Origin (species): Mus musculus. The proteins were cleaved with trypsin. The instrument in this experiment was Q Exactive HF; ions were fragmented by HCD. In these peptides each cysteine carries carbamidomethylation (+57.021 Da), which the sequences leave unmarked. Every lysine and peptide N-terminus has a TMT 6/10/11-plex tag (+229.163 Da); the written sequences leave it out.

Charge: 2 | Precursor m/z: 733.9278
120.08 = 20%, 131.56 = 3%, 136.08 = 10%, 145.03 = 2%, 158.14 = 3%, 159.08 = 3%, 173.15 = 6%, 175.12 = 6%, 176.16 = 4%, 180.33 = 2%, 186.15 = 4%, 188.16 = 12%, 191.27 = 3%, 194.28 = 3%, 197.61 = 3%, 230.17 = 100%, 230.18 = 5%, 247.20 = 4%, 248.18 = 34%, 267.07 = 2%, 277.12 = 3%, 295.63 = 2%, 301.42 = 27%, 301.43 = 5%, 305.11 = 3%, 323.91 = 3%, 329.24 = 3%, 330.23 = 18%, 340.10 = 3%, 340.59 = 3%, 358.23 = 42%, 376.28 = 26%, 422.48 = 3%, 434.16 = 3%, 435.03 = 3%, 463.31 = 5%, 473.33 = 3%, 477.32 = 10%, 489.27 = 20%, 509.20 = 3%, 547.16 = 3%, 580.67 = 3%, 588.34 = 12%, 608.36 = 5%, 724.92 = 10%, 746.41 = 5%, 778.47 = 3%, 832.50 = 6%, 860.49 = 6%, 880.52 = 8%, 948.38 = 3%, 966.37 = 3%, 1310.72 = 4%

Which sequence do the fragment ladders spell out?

The neutral mass of the precursor (m/z 733.9278, 2+) is 1465.841 Da.

y ions, from the C-terminus, starting at water plus a proton (19.018):
y1 376.28: +357.26 = K(+229.16)
y2 477.32: +101.04 = T
y3 608.36: +131.04 = M
y5 778.47: +170.11 = perhaps A + V, or G + L/I (order unknown)
The whole peptide (MH+) lies 688.38 above the last y ion, matching a gap (residues unknown)

For the b series, read from the N-terminus and start from a proton (1.007):
b1 358.23: +357.22 = Q with the terminal +229.16
b2 489.27: +131.04 = M
b3 588.34: +99.07 = V
b5 746.41: +158.07 = perhaps A + S, or G + T (order unknown)

Between the cleavages of b 588.34 and y 778.47, by the precursor mass: 101.05 = T
Between the cleavages of b 746.41 and y 778.47, by the precursor mass: 57.02 = G
Between the cleavages of b 746.41 and y 608.36, by the precursor mass: 113.09 = L/I

The spectrum is assigned to QMVTGLMTK, calculated mass 1465.840 Da. These steps cannot tell L from I.

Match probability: 0.99
Peaks accounted for: tag ion 230.17 | a1 330.23 | b1 358.23 | y1 376.28 | y2 477.32 | b2 489.27 | b3 588.34 | y3 608.36 | precursor-H2O++ 724.92 | b5 746.41 | y5 778.47